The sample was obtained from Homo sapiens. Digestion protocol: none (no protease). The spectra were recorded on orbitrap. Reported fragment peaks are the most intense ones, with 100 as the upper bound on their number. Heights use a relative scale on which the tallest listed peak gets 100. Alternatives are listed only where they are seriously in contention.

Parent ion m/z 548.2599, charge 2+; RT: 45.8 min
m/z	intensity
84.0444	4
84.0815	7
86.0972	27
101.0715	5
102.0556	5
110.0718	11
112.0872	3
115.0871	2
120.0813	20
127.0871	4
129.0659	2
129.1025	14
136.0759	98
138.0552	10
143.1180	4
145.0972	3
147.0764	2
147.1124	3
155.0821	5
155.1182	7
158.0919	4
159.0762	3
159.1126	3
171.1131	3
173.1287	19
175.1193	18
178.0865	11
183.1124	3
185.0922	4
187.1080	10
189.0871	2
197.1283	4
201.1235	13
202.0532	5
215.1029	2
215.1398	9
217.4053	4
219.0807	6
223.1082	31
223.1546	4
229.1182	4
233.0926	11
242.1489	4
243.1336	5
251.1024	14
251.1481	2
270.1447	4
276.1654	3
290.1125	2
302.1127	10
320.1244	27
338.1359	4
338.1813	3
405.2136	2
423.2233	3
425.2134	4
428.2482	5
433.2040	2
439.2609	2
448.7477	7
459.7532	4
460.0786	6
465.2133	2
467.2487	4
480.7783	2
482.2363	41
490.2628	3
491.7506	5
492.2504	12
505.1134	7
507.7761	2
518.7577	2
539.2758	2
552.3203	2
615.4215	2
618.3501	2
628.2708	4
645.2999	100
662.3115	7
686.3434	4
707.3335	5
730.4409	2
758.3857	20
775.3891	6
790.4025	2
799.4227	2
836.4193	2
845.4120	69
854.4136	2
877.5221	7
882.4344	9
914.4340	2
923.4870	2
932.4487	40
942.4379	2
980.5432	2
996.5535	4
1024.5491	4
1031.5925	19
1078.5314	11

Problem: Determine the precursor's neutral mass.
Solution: It is 1094.505 Da, since (m/z − 1.00728) × 2 gives that value.

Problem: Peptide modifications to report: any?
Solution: Nope.

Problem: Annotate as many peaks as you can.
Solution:
L/I immonium 86.0972
R-NH3 immonium 112.0872
Y immonium 136.0759
y1-NH3 158.0919
int SI-CO 173.1287
y1 175.1193
int SI-H2O 183.1124
int SI 201.1235
a2 223.1082
b2-H2O 233.0926
b2 251.1024
b3-H2O 320.1244
b3 338.1359
y2 338.1813
y3 425.2134
b4-H2O 433.2040
y4-NH3 465.2133
y4 482.2363
y5-NH3 628.2708
y5 645.2999
y6 758.3857
y7 845.4120
y8-H2O 914.4340
y8 932.4487

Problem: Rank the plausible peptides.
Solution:
* YSSIYGSYR [high]